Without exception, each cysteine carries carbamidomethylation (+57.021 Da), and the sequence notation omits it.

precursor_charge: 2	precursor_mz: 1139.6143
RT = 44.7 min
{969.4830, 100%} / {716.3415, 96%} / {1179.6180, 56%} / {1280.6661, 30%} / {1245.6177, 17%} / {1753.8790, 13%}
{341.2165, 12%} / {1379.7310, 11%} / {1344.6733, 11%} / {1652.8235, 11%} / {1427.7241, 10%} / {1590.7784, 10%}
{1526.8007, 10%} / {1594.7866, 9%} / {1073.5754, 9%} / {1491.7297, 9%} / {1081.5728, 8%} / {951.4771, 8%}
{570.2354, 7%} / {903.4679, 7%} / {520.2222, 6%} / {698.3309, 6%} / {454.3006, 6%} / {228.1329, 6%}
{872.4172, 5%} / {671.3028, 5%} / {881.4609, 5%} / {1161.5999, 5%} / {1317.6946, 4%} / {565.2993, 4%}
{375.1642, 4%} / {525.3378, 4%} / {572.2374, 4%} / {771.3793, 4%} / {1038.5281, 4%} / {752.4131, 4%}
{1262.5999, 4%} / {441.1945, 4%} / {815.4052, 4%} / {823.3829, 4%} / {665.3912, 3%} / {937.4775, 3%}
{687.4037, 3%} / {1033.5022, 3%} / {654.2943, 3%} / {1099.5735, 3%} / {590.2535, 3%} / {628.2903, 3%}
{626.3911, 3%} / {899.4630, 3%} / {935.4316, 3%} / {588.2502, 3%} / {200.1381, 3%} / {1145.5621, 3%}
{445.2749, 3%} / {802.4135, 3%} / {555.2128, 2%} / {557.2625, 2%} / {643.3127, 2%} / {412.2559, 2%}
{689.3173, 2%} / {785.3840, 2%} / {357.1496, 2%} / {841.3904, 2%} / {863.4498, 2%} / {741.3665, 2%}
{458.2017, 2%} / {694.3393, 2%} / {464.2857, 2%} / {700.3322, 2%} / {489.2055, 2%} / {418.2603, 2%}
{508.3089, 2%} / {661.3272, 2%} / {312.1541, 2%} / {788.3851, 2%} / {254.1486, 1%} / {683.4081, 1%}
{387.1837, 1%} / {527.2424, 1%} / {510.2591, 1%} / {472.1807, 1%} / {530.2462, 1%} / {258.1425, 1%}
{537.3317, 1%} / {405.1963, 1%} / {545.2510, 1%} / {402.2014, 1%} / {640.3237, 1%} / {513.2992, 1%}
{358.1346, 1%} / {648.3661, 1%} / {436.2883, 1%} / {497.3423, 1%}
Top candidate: NILLATGSEVTPLPGVPVDEEK, probability 0.99
Mods: none
Bonds covered: 14 of 21
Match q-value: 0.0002
Protein: Dihydrolipoyl dehydrogenase (PPAR00522_LOCUS5763, A0A6U0UY25)
Observed mass: 2277.214 Da
Order not fixed by the main ion series: N1-I2, S8-E9, P12-L13, P14-G15, P17-V18, E20-K22
Labelled peaks:
mz,ion
200.14,a(2)
228.13,b(2)
254.15,internal-PGV
258.14,y(2)-H2O
312.15,internal-PVD
341.22,b(3)
387.18,y(3)-H2O
405.20,y(3)
436.29,b(4)-H2O
441.19,internal-PVDE
454.30,b(4)
464.29,internal-PLPGV
497.34,a(5)
508.31,b(5)-NH3
520.22,y(4)
525.34,b(5)
565.30,internal-PGVPVD
570.24,internal-PVDEE
665.39,b(7)-H2O
683.41,b(7)
698.33,y(6)-H2O
716.34,y(6)
815.41,y(7)
881.46,b(9)-H2O
951.48,y(9)-H2O
969.48,y(9)
1073.58,y(21)-H2O++
1081.57,b(11)-H2O
1161.60,y(11)-H2O
1179.62,y(11)
1280.67,y(12)
1379.73,y(13)
1652.82,y(16)
1753.88,y(17)

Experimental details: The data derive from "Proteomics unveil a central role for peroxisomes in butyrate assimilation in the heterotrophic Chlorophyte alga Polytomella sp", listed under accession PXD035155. The sample was sourced from Polytomella sp. SAG 198.80. The enzyme used for digestion was trypsin. Acquisition instrument: Q Exactive HF.